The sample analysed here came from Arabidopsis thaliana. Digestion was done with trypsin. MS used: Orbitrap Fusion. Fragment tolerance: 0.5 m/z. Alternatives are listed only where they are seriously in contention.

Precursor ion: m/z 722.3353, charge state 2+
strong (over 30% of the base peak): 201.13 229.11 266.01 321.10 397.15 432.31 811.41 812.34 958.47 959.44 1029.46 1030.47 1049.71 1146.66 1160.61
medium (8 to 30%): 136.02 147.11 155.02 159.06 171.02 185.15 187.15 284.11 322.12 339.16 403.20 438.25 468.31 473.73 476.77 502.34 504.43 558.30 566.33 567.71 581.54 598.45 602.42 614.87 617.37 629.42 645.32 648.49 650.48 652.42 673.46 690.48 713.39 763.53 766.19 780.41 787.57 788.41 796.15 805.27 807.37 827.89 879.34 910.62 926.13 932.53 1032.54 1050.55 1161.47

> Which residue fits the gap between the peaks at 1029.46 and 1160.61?
The gap equals 131.15 and corresponds to methionine (M), which has a residue mass of 131.04.

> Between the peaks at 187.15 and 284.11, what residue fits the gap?
A difference of 96.96 is observed; it matches proline (P), residue mass 97.05.

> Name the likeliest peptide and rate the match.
{"EGPMAFYSEWVK": "99%"}

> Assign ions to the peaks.
136.02 immonium Y, 147.11 y1, 187.15 b2, 284.11 b3, 397.15 b4-H2O, 432.31 y3, 629.42 y10(2+), 648.49 y5, 713.39 p-H2O(2+), 811.41 y6, 812.34 y6 isotope, 958.47 y7, 959.44 y7 isotope, 1029.46 y8, 1030.47 y8 isotope, 1160.61 y9, 1161.47 y9 isotope

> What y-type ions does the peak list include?
y1, y3, y5, y6, y7, y8, y9 and y10.

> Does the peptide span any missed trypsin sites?
No missed sites.

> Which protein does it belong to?
Protein PLASTID TRANSCRIPTIONALLY ACTIVE 12, chloroplastic (PTAC12, F4IHY7), residues 304 to 315.